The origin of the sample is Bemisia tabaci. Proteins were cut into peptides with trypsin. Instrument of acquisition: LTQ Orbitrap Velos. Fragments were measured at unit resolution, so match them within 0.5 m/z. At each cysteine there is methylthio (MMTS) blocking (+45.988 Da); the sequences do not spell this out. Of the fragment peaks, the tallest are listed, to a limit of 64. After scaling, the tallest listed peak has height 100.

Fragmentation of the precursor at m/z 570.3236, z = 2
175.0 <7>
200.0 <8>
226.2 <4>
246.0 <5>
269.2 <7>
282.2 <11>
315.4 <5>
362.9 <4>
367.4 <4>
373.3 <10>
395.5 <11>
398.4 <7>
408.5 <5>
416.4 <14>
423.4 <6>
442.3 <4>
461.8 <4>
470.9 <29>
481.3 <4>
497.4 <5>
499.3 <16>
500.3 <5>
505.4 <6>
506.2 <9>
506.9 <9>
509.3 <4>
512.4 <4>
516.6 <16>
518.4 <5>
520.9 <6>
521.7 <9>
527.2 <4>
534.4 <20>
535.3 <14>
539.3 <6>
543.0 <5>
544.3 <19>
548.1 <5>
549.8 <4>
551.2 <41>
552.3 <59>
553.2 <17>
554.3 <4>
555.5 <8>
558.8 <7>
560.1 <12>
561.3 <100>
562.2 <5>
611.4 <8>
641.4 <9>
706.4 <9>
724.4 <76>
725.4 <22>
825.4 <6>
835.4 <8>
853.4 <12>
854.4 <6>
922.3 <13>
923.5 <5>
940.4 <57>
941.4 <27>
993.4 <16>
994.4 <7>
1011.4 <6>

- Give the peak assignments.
  561.3 prec-H2O++, 724.4 y7, 940.4 y9, 470.9 y9++, 941.4 y9 iso1, 725.4 y7 iso1, 993.4 b10, 499.3 y5, 416.4 b4, 922.3 b9, 853.4 y8, 641.4 b6, 706.4 y7-H2O, 835.4 y8-H2O, 994.4 b10 iso1, 269.2 b3-H2O, 825.4 b8, 854.4 y8 iso1, 500.3 y5 iso1, 481.3 y5-H2O

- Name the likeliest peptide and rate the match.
  AKSEPKPSPAK
Probability correct: 99%

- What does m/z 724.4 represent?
  m/z 724.4 is labelled y7, which refers to the last 7 residues (PKPSPAK), charge 1+.

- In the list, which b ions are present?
  b4, b6, b8, b9 and b10.

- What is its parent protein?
  Lamin-B receptor (BEMITA_LOCUS12279, A0A9P0AKS9), residues 89 to 99.

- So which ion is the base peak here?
  m/z 561.3 corresponds to prec-H2O++, i.e. the whole peptide after loss of water.